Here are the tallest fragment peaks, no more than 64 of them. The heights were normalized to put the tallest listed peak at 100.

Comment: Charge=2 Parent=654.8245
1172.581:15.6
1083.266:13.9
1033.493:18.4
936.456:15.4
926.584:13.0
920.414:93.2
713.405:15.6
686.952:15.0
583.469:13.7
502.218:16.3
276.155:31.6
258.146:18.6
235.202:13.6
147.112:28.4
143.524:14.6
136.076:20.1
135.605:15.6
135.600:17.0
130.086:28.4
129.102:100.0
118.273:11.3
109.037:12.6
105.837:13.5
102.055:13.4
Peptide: SERAAFEELEK (very likely)
Precursor error: -1.0 ppm
Intensity explained: 58%
Order not fixed by the main ion series: S1-E8
Ions assigned: 102.06 (imm E), 129.10 (y1-H2O), 130.09 (y1-NH3), 147.11 (y1), 258.15 (y2-H2O), 276.16 (y2), 920.41 (b8), 1033.49 (b9)

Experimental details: The sample comes from Mus musculus. Digestion protease: trypsin. Peptides were fragmented with HCD.